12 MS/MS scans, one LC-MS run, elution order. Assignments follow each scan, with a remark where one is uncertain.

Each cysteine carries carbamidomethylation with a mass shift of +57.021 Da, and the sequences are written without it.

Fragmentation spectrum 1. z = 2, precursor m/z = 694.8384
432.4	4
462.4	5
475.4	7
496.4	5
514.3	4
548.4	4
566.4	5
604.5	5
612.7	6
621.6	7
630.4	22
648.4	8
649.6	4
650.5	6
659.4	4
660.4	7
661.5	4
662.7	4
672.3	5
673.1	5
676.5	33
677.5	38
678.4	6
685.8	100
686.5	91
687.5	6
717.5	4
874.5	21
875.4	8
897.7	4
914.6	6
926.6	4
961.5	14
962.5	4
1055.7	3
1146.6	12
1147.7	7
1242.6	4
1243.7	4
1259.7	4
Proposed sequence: KLGQSPEGEEASR selected as M+1
Match probability: 0.90
Annotated peaks:
y_4	462.4
b_5-H2O	496.4
b_5	514.3
y_6-H2O or y_12^2	630.4
y_6	648.4
y_6 13C	649.6
precursor-H2O^2	685.8
y_8	874.5
y_8 13C	875.4
b_9	926.6
y_9	961.5
y_9 13C	962.5
b_10	1055.7
y_11	1146.6
y_11 13C	1147.7
y_12-NH3	1242.6
y_12-NH3 13C	1243.7
y_12	1259.7

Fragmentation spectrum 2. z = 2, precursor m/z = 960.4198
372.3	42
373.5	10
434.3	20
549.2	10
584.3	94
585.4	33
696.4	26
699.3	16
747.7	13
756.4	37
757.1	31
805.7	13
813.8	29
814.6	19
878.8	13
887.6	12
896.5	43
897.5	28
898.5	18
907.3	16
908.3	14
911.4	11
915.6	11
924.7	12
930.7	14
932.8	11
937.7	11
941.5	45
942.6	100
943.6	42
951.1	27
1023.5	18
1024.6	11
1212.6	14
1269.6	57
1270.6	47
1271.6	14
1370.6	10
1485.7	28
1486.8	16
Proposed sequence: YEDNKGSNDSIFDSEAK selected as M+1
Match probability: 0.99
Annotated peaks:
y_4	434.3
y_6	696.4
y_13^2	699.3
y_14^2	756.4
y_8	896.5
y_8 13C	897.5
precursor-H2O^2	951.1
b_9	1023.5
b_9 13C	1024.6
y_11	1212.6
y_12	1269.6
y_12 13C	1270.6
b_12	1370.6
b_13	1485.7
b_13 13C	1486.8

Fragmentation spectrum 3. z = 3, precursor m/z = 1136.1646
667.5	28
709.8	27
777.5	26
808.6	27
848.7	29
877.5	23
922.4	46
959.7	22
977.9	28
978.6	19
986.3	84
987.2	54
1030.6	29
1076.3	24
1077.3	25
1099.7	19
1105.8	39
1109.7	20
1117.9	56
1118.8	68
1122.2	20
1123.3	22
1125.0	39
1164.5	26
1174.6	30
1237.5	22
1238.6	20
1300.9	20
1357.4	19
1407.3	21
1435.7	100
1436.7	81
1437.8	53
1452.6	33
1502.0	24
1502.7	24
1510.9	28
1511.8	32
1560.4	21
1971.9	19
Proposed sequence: KAADAHVDAHYYEQN(deam)EQPTGTCAACITGGNR
Match probability: 0.40
Not ruled out: KAADAHVDAHYYEQ(deam)NEQPTGTCAACITGGNR (confidence 0.35); KAADAHVDAHYYEQNEQ(deam)PTGTCAACITGGNR (confidence 0.05)
The site of the modification is ambiguous.
Annotated peaks, taking the likeliest candidate:
y_7	777.5
b_8	808.6
y_8	848.7
b_16^2	922.4
y_18-H2O^2	959.7
b_17^2	986.3
b_21^2	1164.5
y_12	1237.5
y_12 13C	1238.6
y_25^2	1407.3
y_14	1435.7
y_14 13C	1436.7
b_26^2	1452.6
b_17	1971.9

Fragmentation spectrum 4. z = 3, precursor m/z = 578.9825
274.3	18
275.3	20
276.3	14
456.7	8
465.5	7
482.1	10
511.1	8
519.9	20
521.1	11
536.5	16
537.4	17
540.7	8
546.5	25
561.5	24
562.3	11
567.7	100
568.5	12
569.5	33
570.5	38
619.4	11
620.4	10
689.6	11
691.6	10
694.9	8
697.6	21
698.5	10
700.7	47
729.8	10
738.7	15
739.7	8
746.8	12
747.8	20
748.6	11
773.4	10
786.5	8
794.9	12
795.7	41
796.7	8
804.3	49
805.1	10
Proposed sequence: no reliable match

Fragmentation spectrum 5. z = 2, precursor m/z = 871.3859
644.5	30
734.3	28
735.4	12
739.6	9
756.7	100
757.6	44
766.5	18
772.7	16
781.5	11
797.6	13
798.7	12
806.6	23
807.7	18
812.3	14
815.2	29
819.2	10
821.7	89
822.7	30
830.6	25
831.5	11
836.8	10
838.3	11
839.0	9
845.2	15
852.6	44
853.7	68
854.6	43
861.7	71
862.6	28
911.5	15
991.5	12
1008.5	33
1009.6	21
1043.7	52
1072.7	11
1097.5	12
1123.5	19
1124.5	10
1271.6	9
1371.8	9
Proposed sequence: LPCTFN(deam)SCYTVNHK
Match probability: 0.90
Not ruled out: LPCTFNSCYTVN(deam)HK (confidence 0.05)
The site of the modification is ambiguous.
Annotated peaks, taking the likeliest candidate:
b_6	734.3
b_6 13C	735.4
y_12^2	766.5
y_13^2	815.2
y_8-NH3	991.5
y_8	1008.5
y_8 13C	1009.6
y_9	1123.5
y_9 13C	1124.5
y_11	1371.8

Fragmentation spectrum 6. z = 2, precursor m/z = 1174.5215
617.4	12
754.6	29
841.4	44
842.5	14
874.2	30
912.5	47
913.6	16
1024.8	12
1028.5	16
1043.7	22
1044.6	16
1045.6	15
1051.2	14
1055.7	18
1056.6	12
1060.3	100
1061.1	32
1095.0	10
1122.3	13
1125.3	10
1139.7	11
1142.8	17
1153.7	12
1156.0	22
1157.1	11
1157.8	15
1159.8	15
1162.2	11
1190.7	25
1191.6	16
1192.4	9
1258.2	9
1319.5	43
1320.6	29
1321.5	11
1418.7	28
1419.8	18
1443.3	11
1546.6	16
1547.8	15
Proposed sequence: LDAWDEAQVEFMASHGNEAAR selected as M+1
Match probability: 0.95
Annotated peaks:
y_6	617.4
y_7	754.6
y_8	841.4
y_8 13C	842.5
y_16^2	874.2
y_9	912.5
y_9 13C	913.6
y_18^2	1024.8
b_9	1028.5
y_10	1043.7
y_10 13C	1044.6
y_19^2	1060.3
b_10-H2O	1139.7
b_10	1157.8
y_11	1190.7
y_11 13C	1191.6
y_12	1319.5
y_12 13C	1320.6
y_13	1418.7
y_13 13C	1419.8
y_14	1546.6

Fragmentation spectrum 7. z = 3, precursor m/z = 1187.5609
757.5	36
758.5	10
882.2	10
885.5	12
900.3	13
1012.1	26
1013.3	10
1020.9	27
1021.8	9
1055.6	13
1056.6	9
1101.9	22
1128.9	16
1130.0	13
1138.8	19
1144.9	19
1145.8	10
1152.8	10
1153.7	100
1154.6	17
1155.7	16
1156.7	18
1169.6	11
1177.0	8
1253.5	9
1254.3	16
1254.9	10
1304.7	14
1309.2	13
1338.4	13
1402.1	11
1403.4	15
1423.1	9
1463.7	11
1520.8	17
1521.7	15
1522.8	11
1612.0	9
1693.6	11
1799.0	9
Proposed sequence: KEGSSHNWQHITDQ(deam)IGMFCFTGLKPEQVER
Match probability: 0.55
Not ruled out: KEGSSHNWQHITDQIGMFCFTGLKPEQVER selected as M+1 (confidence 0.10); KEGSSHN(deam)WQHITDQIGMFCFTGLKPEQVER (confidence 0.10)
Annotated peaks, taking the likeliest candidate:
y_6	757.5
y_6 13C	758.5
b_15^2	882.2
y_7	885.5
y_15^2	900.3
y_17-H2O^2	1012.1
y_9	1055.6
y_9 13C	1056.6
y_28^3	1101.9
y_10	1156.7
b_21^2	1253.5
y_21^2	1254.3
b_11	1304.7
y_22-H2O^2	1309.2
y_12	1463.7
b_13	1520.8
b_13 13C	1521.7
y_15	1799.0

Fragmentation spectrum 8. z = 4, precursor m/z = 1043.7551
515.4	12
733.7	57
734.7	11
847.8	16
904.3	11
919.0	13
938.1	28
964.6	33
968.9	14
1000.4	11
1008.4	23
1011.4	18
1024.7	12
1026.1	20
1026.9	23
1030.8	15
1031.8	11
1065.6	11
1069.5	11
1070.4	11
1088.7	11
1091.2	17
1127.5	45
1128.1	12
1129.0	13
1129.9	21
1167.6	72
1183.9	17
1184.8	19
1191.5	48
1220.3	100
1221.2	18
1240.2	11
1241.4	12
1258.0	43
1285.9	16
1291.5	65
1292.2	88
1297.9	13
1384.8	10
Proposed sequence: LWTLSANDMEDDSVDLIDSDELLDPEDLKRPDPASLK selected as M+1
Match probability: 0.75
Not ruled out: LWTLSAN(deam)DMEDDSVDLIDSDELLDPEDLKRPDPASLK (confidence 0.05)
The 1 Da shift has two readings: isotope or deamidation.
Annotated peaks, taking the likeliest candidate:
y_5	515.4
y_13^2	733.7
y_16^2	904.3
y_9	1011.4
y_18^2	1026.1
y_19^2	1069.5
y_29^3	1091.2
y_20^2	1127.5
y_31^3	1167.6
y_21^2	1183.9
y_33^3	1220.3
y_34^3	1258.0
y_35^3	1291.5
y_23^2	1297.9

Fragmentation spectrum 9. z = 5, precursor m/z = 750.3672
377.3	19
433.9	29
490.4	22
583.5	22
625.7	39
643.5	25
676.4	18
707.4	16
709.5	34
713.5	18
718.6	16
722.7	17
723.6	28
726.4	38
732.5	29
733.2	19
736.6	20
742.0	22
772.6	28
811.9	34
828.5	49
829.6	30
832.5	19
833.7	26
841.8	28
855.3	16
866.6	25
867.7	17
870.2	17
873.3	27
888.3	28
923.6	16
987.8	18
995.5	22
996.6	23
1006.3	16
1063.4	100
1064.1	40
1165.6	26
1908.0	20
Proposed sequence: HLDSSAAAIIDAPMDIPGLNLSQQEYYPYVYYK selected as M+2
Match probability: 0.35
Not ruled out: HLDSSAAAIIDAPMDIPGLN(deam)LSQQEYYPYVYYK selected as M+1 (confidence 0.35); HLDSSAAAIIDAPMDIPGLNLSQQ(deam)EYYPYVYYK selected as M+1 (confidence 0.10); HLDSSAAAIIDAPMDIPGLNLSQ(deam)QEYYPYVYYK selected as M+1 (confidence 0.10)
The 1 Da shift has two readings: isotope or deamidation.
Annotated peaks, taking the likeliest candidate:
b_8^2	377.3
b_9^2	433.9
b_10^2	490.4
b_12^2	583.5
y_11^2	772.6
b_16^2	811.9
y_6	832.5
b_9	866.6
b_9 13C	867.7
b_18^2	888.3
y_7	995.5
y_17^2	1063.4
b_12	1165.6

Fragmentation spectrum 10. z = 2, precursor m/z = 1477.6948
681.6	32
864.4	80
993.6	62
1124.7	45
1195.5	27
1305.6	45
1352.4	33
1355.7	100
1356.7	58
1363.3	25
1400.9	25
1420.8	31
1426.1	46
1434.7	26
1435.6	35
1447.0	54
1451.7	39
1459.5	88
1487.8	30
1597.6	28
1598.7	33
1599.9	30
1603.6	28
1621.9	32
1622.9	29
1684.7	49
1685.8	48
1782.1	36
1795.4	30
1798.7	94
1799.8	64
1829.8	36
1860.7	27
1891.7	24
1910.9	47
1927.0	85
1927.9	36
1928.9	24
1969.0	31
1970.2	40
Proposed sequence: ETLNQLQSLQNSLECAMETTEEQTR selected as M+1
Match probability: 0.90
Annotated peaks:
y_7	864.4
y_8	993.6
y_9	1124.7
y_10	1195.5
y_22^2	1305.6
y_11	1355.7
y_13	1597.6
b_14	1598.7
b_14 13C	1599.9
y_14	1684.7
y_14 13C	1685.8
y_15	1798.7
y_15 13C	1799.8
b_16	1829.8
y_16	1927.0
y_16 13C	1927.9

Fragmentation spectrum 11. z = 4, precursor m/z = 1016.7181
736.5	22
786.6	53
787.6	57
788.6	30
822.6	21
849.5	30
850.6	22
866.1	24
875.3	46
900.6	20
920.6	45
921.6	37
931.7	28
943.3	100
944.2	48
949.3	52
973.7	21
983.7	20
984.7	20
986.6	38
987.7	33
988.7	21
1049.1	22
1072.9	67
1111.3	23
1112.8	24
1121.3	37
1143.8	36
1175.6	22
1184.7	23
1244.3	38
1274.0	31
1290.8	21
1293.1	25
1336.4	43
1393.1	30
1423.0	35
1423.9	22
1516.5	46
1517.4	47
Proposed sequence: none found

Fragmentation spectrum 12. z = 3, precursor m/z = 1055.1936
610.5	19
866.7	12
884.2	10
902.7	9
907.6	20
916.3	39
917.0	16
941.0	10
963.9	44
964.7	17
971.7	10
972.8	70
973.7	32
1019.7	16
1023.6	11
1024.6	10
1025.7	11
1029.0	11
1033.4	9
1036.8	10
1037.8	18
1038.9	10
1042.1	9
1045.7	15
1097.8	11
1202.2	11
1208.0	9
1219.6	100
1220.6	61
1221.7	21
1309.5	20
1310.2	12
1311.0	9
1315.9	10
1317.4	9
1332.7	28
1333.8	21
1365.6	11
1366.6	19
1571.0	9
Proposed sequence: FDGILGM(ox)GYPHISVN(deam)NVLPVFDNLMQQK
Match probability: 0.40
Not ruled out: FDGILGM(ox)GYPHISVNN(deam)VLPVFDNLMQQK (confidence 0.30)
The site of the modification is ambiguous.
Annotated peaks, taking the likeliest candidate:
y_10^2	610.5
b_16^2	866.7
b_17-H2O^2	907.6
b_17^2	916.3
y_17-H2O^2	971.7
b_18^2	972.8
y_8	1023.6
y_19^2	1097.8
b_22^2	1202.2
y_21^2	1208.0
y_10	1219.6
y_10 13C	1220.6
y_23^2	1309.5
b_24^2	1315.9
y_11	1332.7
y_11 13C	1333.8
y_24^2	1366.6

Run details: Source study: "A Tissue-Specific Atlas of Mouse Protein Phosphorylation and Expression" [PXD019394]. Source species: Mus musculus. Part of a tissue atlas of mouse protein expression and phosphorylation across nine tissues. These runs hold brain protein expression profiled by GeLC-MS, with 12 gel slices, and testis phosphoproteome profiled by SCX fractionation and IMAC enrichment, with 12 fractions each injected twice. The digesting enzyme was trypsin. Measured on LTQ Orbitrap (CID). Fragment m/z values are accurate only to about 0.5.